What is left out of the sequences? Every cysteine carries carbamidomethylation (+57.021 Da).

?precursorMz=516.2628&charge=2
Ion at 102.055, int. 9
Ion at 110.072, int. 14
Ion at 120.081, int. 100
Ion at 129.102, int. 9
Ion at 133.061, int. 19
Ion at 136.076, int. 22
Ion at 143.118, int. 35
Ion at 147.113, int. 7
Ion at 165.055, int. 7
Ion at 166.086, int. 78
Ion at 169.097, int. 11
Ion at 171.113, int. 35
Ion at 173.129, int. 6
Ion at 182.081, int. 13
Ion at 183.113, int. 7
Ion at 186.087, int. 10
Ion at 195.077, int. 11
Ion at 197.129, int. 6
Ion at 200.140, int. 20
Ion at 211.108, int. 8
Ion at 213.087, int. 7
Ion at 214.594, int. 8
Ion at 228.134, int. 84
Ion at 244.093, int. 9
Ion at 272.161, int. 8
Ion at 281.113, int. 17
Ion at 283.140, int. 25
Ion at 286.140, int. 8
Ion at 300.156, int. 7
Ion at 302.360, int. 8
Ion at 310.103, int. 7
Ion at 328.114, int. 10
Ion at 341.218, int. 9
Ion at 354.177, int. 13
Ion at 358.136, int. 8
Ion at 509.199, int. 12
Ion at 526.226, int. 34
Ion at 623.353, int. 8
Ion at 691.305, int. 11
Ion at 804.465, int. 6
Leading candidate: INIPANAGDF (confidence 0.99)
Modifications: none; Chemical formula: C46H70N12O15; Matched intensity: 61%; Bond coverage: 5 of 9; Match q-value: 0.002; Specificity: one end was not made by the enzyme; Order not fixed by the main ion series: I1-N2, P4-N6, A7-G8
Peaks accounted for: 120.08 (imm(F)), 166.09 (y1+), 169.10 (int(PA)), 186.09 (int(AN)), 200.14 (a2+), 211.11 (b2-NH3+), 228.13 (b2+), 244.09 (int(AGD)), 281.11 (y2+), 283.14 (int(PAN)), 341.22 (b3+), 354.18 (int(PANA)), 358.14 (int(NAGD)), 526.23 (int(PANAGD)), 623.35 (b6+), 691.31 (y7+)

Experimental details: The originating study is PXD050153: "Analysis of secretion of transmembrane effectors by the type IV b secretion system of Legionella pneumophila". Sample source (organism): Legionella pneumophila. Digestion of the proteins employed trypsin. MS2 spectra: HCD, acquired on Q Exactive.